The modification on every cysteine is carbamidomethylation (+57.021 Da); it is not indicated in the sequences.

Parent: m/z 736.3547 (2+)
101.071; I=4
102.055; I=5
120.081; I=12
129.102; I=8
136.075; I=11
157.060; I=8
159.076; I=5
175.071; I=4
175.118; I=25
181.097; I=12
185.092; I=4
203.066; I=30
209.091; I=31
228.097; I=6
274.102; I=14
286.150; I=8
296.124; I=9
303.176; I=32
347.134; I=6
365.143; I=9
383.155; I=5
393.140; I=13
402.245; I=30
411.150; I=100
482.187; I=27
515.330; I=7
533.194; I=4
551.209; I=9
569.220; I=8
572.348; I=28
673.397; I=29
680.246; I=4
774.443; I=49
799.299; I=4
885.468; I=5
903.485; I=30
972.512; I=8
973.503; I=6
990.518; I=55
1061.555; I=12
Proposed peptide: [-17.0265]-QPSDASETTGLVQR
Assignment confidence: near certain, 99%
Mods: cyclisation to pyroglutamate on the N-terminus
Molecular formula: C60H98N18O25
Monoisotopic mass: 1470.6951 Da
Explained intensity: 89%
Protein: Rho guanine nucleotide exchange factor 11 (ARHGEF11, O15085)
Organism: Homo sapiens
Residues whose order the peaks leave open: Q1-P2
Interpreted peaks: imm. Q at 101.071; imm. E at 102.055; internal-AS at 159.076; internal-SD-CO at 175.071; y1 at 175.118; a2 at 181.097; internal-PS at 185.092; internal-SD at 203.066; b2 at 209.091; internal-SDA at 274.102; y2-NH3 at 286.150; b3 at 296.124; y2 at 303.176; a4 at 383.155; b4-H2O at 393.140; y3 at 402.245; b4 at 411.150; b5 at 482.187; y4 at 515.330; b6-H2O at 551.209; b6 at 569.220; y5 at 572.348; y6 at 673.397; b7-H2O at 680.246; y7 at 774.443; y8-H2O at 885.468; y8 at 903.485; y9-H2O at 972.512; y9 at 990.518; y10 at 1061.555

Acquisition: The sample was obtained from Homo sapiens. Conditions of this sample: run type: fraction series; material: post-mortem brain tissue; clinical group: dementia; fraction: ERLIC fraction 16. Proteolysis: trypsin. Dissociation method: HCD.